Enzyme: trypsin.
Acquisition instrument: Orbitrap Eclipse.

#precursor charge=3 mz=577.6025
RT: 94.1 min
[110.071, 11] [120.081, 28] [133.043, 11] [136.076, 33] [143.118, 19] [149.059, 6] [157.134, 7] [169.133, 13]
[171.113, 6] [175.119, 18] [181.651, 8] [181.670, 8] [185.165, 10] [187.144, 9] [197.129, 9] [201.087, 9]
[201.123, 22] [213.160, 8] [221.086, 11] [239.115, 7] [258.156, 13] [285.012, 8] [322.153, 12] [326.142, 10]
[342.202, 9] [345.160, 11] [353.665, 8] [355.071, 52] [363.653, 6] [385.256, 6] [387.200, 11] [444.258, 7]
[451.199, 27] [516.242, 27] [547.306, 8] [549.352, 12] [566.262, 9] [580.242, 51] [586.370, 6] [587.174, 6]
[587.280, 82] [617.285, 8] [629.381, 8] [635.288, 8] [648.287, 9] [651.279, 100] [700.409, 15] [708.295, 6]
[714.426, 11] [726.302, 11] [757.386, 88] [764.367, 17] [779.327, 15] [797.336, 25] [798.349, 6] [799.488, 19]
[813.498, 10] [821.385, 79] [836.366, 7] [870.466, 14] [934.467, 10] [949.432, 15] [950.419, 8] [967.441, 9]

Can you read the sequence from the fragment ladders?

The neutral mass of the precursor (m/z 577.6025, 3+) is 1729.786 Da.

y-ion series, C-terminus onward, starting at 19.018 (water plus a proton):
y1 175.119: +156.101 = R
y2 322.153: +147.034 = M(+15.99)
y3 451.199: +129.046 = E
y4 580.242: +129.043 = E
y5 651.279: +71.037 = A
y6 764.367: +113.088 = L/I
y7 821.385: +57.018 = G
y8 934.467: +113.082 = L/I
Spacing between the final y ion and MH+: 796.33 = a gap, left open

b ladder from the N-terminus, baseline proton = 1.007:
b ion 566.262: +565.255 = a gap, left open
b ion 726.302: +160.040 = C(+57.02)
b ion 797.336: +71.034 = A
b ion 967.441: +170.105 = possibly A + V, or G + L/I (order not shown)

What the steps support is {565.255}C[Carbamidomethyl]ALGLAEEM[Oxidation]R; they leave the rest open. L stands for leucine or isoleucine, which have the same mass.

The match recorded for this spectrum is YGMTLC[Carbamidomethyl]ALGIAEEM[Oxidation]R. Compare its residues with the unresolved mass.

YGMTL accounts for the 565.255 gap (calc. 565.257).
Whole peptide: calculated 1729.784 Da, measured 1729.786.

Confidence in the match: 99%
Fragment assignments: 133.043 imm. C(cam) | 136.076 imm. Y | 175.119 y1 | 258.156 y2-CH4SO | 322.153 y2 | 326.142 y5++ | 345.160 int LC[Carbamidomethyl]A | 387.200 y3-CH4SO | 451.199 y3 | 516.242 y4-CH4SO | 566.262 b5 | 580.242 y4 | 587.280 y5-CH4SO | 651.279 y5 | 708.295 b6-H2O | 726.302 b6 | 757.386 y7-CH4SO | 764.367 y6 | 779.327 b7-H2O | 797.336 b7 | 821.385 y7 | 870.466 y8-CH4SO | 934.467 y8 | 949.432 b9-H2O | 967.441 b9